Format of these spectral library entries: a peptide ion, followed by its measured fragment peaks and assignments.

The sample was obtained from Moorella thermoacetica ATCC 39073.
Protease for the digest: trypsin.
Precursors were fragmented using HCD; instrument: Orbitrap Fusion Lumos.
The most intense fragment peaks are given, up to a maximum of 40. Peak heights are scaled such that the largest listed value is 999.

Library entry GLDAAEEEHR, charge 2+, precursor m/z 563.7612
110.072 72 imm H
129.102 147
130.087 45
136.076 53
138.055 79
139.087 44
143.118 189 a2
147.113 105
157.110 40 y1-H2O
158.092 146 y1-NH3
159.076 60 DA-CO internal
159.113 141
175.119 999 y1
178.238 86
178.257 77
187.071 49 DA internal
187.108 95
203.066 49
219.080 74
273.120 103
294.181 64
295.182 87
301.187 335
312.178 54 y2
318.147 43
342.140 77
360.152 429
417.239 54
492.307 58
500.279 87
528.239 66
533.271 85
545.260 194
546.251 216
570.259 75 y4
699.306 104 y5
770.345 198 y6
841.370 80 y7
907.422 48
956.405 163 y8
Posterior probability: 0.99

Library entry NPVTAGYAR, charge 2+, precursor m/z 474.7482
129.102 25
133.061 24
147.113 22
157.134 70
158.093 19 y1-NH3
169.134 19
175.119 82 y1
178.242 16
185.129 32
197.128 20
212.103 20 b2
213.087 60
215.099 28
215.138 42
217.137 97
230.114 999
232.129 46
243.134 43
245.130 24
294.145 30 b3-NH3
311.173 17 b3
318.148 15
345.225 24
357.175 13
358.161 19
391.193 20
439.230 14
456.254 42
457.235 21
466.242 63 y4
506.219 35
537.280 50 y5
605.289 15
638.327 124 y6
662.310 47
690.344 23
693.372 14
737.395 37 y7
763.364 92
834.434 16
Posterior probability: 0.99